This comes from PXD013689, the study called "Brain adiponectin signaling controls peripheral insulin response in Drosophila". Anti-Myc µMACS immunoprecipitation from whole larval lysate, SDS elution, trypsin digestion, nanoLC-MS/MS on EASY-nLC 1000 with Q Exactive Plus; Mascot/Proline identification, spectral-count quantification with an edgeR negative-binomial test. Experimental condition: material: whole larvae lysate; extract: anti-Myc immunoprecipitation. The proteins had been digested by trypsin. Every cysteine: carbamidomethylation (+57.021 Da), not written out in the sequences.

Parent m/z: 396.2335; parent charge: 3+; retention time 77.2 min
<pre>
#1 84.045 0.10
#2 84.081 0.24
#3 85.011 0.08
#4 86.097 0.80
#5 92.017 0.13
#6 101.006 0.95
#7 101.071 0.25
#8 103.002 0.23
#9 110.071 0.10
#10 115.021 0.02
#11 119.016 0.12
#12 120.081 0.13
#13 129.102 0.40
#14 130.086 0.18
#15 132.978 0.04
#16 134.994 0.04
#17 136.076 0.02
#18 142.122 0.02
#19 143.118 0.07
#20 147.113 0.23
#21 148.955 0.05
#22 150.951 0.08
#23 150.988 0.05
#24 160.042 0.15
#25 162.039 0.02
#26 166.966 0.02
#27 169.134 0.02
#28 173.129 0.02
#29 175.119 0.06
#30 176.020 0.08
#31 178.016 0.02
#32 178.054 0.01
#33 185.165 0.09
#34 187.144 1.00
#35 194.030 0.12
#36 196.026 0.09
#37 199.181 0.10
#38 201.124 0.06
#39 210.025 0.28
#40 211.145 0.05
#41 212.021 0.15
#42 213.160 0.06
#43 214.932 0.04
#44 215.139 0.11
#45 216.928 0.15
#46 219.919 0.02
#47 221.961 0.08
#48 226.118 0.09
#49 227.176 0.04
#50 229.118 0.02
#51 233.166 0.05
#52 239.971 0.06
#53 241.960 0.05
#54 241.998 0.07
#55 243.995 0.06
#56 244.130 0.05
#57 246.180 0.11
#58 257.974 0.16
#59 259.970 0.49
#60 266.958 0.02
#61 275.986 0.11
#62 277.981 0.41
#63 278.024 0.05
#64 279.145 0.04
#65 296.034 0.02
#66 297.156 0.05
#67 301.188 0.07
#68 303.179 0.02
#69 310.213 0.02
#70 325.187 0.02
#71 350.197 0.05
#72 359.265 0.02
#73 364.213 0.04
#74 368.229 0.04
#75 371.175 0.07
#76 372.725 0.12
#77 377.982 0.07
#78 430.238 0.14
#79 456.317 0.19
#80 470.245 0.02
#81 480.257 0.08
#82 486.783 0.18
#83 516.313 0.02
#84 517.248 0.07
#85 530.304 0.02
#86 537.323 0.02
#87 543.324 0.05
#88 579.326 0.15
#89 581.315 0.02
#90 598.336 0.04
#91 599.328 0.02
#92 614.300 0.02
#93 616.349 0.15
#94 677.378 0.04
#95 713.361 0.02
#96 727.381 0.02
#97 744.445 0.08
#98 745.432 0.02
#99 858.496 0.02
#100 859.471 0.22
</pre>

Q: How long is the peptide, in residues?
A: Its length is 10 residues.

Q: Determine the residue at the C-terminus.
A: Lysine (K).

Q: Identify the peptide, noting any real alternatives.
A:
- TLLDKCPLVK 99%

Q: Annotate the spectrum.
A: 84.081: imm. K-NH3; 86.097: imm. L/I; 129.102: y1-H2O; 130.086: y1-NH3; 147.113: y1; 187.144: a2; 215.139: b2; 246.180: y2; 310.213: b3-H2O; 359.265: y3; 364.213: y6-NH3^2; 371.175: internal CPL; 372.725: y6^2; 430.238: y7^2; 456.317: y4; 470.245: internal CPLV; 486.783: y8^2; 517.248: internal LDKC; 543.324: y9^2; 599.328: y5-NH3; 616.349: y5; 713.361: b6-H2O; 744.445: y6; 859.471: y7

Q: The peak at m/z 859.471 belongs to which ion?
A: m/z 859.471 is assigned as y7, that is, the last 7 residues (DKCPLVK), charge 1+.

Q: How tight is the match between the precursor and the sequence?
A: Theoretical m/z = 396.2337, thus error = -0.4 ppm.